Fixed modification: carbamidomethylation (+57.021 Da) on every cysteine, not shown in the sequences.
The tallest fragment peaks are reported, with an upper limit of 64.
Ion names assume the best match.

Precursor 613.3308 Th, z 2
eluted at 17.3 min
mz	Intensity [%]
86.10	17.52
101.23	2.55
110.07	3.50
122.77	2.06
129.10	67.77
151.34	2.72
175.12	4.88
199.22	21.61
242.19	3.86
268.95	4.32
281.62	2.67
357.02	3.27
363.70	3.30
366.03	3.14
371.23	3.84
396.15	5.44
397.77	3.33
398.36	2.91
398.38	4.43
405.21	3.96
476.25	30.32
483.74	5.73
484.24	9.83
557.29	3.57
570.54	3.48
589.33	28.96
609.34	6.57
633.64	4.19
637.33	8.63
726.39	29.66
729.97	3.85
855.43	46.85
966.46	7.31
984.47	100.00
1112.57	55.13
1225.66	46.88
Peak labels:
86.10,immonium L/I
110.07,immonium H
175.12,y1
242.19,b2
363.70,y6^2
371.23,b3
396.15,EEH internal
405.21,y3
476.25,y4
483.74,y8-H2O^2
589.33,y5
609.34,a5
637.33,b5
726.39,y6
855.43,y7
966.46,y8-H2O
984.47,y8
1112.57,y9
1225.66,precursor
Sequences that fit: {"IKEEHIATER": "99%"}
Modified residues: none; Calculated monoisotopic mass: 1224.6463 Da; Precursor mass error: +0.6 ppm; Cleavages seen: 8 of 9

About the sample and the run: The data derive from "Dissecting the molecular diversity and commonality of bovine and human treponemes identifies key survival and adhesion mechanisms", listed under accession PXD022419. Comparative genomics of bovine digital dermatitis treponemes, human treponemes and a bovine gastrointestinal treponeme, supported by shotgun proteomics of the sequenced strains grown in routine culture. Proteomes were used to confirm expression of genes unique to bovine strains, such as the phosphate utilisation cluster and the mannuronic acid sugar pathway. Cell pellets lysed in SDS/DTT with heating and sonication, FASP digestion with trypsin, desalted; nanoLC on a 50 cm C18 column with a 90 min gradient; Q Exactive data-dependent top-10 HCD. Sample details: organism: Treponema phagedenis; material: cell pellet. Protease used: trypsin. Instrument for these spectra: Q Exactive.